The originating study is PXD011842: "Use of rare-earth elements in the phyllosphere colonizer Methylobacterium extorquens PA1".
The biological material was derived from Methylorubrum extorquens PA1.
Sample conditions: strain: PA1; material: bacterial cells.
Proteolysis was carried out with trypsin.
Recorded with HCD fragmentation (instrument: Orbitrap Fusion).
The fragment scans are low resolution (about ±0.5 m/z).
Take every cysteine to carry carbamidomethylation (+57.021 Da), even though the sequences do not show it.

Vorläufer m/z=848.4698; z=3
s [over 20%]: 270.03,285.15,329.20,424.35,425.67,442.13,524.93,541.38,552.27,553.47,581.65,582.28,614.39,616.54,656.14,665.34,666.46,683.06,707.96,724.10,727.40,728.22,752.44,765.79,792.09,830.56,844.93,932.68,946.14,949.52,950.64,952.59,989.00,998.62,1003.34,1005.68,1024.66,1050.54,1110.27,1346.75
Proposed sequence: VAGPIGGIVGGAVGGAVGGVN[Deamidated]GVLGIDPGR [80%]
Precursor neutral mass: 2542.388 Da
Annotated peaks:
- y3, 329.20
- y9++, 442.13
- b7, 552.27
- b15++, 582.28
- y6, 614.39
- y14++, 656.14
- b8, 665.34
- b19++, 724.10
- y7, 727.40
- b12, 949.52
- b12 isotope, 950.64
- y10, 998.62
- b26++, 1050.54
- y26++, 1110.27